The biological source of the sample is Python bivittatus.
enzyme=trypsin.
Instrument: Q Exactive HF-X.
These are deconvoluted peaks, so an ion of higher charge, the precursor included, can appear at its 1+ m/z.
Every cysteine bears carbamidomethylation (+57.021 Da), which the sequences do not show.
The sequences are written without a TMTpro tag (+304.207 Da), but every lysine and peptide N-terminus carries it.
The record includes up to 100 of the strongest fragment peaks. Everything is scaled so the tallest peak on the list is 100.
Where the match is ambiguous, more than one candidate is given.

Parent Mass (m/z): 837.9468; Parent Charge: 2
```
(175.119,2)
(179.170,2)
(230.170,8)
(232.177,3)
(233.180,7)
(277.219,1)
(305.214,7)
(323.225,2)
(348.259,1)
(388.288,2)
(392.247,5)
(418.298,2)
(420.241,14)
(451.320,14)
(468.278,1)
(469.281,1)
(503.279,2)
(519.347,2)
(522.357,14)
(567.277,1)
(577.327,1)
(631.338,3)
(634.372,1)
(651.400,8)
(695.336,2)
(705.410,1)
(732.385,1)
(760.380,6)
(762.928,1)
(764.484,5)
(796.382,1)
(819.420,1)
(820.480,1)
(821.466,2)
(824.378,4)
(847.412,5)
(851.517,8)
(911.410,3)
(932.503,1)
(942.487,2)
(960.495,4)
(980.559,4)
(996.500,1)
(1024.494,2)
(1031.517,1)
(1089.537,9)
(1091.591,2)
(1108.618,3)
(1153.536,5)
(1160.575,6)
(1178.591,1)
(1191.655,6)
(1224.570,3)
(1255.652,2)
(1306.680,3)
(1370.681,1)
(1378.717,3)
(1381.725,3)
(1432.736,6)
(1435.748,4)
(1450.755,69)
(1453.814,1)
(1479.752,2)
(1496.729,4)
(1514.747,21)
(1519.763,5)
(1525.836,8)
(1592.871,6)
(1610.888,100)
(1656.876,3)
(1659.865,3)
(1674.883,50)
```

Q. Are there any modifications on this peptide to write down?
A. Yes, as follows: oxidation on M2.

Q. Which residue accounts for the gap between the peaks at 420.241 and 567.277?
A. The interval measures 147.036 and matches methionine (M) with oxidation, residue mass 147.035.

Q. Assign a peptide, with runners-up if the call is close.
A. DM[+15.9949]QESLEAK
Certainty: confident

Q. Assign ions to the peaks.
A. 305.214 is whole tag, 392.247 is a1, 420.241 is b1, 451.320 is y1, 503.279 is b2-CH4SO, 522.357 is y2, 567.277 is b2, 631.338 is b3-CH4SO, 634.372 is y3-NH3, 651.400 is y3, 695.336 is b3, 760.380 is b4-CH4SO, 764.484 is y4, 796.382 is a4, 824.378 is b4, 847.412 is b5-CH4SO, 851.517 is y5, 911.410 is b5, 960.495 is b6-CH4SO, 980.559 is y6, 996.500 is a6, 1024.494 is b6, 1089.537 is b7-CH4SO, 1091.591 is y7-NH3, 1108.618 is y7, 1153.536 is b7, 1160.575 is b8-CH4SO, 1191.655 is y8-CH4SO, 1224.570 is b8, 1255.652 is y8, 1674.883 is precursor